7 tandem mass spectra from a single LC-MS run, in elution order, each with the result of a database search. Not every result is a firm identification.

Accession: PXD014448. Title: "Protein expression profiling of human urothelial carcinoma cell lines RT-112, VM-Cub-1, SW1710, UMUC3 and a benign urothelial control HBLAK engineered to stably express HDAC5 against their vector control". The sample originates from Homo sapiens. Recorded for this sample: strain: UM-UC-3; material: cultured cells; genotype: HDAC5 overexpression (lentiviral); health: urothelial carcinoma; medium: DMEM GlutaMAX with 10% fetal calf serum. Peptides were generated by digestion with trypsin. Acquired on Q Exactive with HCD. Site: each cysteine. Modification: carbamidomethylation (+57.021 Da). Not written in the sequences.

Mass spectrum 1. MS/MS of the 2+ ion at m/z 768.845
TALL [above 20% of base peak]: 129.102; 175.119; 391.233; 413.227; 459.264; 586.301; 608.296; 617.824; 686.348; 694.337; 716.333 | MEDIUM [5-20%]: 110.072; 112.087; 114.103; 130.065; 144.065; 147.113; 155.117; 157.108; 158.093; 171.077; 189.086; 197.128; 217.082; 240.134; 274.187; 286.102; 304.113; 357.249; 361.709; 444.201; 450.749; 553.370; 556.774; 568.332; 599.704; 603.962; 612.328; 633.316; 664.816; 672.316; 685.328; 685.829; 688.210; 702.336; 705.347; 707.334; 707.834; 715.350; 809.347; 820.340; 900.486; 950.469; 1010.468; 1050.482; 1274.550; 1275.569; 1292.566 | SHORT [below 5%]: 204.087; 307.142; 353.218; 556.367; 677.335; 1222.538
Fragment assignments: nothing assigned
Plausible peptides: no peptide assigned

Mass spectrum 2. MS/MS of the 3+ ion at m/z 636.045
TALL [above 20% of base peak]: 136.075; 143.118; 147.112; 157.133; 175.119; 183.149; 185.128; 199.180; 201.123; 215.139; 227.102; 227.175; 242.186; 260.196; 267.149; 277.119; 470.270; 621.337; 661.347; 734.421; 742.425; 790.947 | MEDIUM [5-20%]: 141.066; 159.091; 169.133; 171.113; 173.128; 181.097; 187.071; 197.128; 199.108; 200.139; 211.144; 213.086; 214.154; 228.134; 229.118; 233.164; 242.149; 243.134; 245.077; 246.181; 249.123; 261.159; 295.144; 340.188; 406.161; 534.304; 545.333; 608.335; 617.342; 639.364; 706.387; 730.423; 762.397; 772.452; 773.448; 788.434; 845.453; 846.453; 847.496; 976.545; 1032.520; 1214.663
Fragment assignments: 147.112 is y(1) +K, 260.196 is y(2) +L, 742.425 is y(13)^2, 790.947 is y(14)^2 +P, 227.175 is b(2) +LL, 242.186 is y(2)-H2O, 199.180 is a(2)
Plausible peptides:
#1 LLVPPLCIRPSVVSDLK | 0.70

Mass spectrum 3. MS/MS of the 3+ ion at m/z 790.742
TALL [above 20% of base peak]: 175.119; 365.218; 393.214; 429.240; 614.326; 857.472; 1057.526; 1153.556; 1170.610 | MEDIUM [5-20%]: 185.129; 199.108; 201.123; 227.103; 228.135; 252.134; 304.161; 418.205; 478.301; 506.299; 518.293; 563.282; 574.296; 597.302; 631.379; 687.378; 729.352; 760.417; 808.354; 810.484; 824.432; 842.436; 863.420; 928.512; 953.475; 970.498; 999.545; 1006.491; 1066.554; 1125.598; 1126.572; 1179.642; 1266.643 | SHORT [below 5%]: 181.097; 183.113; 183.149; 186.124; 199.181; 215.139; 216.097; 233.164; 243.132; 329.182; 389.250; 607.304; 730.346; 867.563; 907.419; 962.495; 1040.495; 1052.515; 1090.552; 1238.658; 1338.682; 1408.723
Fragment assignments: nothing assigned
Plausible peptides: no confident match
Several fragments fit a peptide of similar m/z: KFDVNTSAVQVLIEHIGNLDR/3 at m/z 790.09, with 175.119 is y(1), 574.296 is y(5), 687.378 is y(6), 824.432 is y(7), 863.420 is b(8), 953.475 is y(8), 962.495 is b(9), 1090.552 is b(10), 1179.642 is y(10)

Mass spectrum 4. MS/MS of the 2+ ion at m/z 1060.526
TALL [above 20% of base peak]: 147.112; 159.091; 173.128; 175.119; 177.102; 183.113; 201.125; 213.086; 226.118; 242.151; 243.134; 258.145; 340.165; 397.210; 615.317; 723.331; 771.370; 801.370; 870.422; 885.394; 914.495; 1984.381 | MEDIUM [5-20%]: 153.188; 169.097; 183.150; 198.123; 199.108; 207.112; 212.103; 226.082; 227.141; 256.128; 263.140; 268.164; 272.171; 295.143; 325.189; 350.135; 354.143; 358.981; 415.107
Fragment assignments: nothing assigned
Plausible peptides: none found

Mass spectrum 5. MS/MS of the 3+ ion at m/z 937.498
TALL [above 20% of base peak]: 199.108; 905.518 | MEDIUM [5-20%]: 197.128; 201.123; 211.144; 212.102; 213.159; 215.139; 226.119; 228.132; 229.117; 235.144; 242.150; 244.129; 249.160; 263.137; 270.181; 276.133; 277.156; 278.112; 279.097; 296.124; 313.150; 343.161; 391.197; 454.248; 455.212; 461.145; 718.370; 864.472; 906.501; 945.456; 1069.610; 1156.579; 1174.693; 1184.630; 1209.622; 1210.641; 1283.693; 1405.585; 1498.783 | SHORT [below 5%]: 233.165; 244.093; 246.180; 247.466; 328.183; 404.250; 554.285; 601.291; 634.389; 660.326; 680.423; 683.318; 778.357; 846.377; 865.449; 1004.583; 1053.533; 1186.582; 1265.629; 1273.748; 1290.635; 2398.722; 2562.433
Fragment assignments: 454.248 is y(4), 680.423 is y(6) +LL, 1069.610 is y(9) +FEL, 1184.630 is y(10) +D, 1283.693 is y(11) +V, 1498.783 is y(13) +SQ, 905.518 is y(8)-NH3
Plausible peptides:
#1 FTEGVLYNQFLSQVDFELLLAHAR | 0.90
Matched intensity: 13%; Protein's organism: Homo sapiens

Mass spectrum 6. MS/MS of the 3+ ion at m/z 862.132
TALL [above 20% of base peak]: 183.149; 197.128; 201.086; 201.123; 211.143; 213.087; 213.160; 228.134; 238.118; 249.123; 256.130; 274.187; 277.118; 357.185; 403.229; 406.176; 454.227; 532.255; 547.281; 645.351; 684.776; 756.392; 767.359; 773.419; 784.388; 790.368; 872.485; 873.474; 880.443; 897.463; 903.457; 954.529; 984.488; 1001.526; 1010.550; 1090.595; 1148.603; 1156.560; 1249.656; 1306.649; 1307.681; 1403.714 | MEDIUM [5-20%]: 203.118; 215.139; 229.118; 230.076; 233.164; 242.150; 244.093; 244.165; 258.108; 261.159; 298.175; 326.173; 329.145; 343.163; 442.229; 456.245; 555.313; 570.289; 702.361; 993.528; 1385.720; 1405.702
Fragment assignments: nothing assigned
Plausible peptides: not identified

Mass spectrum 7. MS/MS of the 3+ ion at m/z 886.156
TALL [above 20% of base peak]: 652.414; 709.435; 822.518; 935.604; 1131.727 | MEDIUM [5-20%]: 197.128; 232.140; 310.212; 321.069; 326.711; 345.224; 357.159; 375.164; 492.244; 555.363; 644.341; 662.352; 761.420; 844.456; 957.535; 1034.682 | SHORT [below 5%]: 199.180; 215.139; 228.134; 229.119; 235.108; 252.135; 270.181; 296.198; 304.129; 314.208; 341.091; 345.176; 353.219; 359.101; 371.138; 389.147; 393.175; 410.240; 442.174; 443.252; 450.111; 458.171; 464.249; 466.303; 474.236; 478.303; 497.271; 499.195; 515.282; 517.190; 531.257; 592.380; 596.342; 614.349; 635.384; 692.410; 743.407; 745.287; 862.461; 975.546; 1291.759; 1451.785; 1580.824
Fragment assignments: nothing assigned
Plausible peptides: unidentified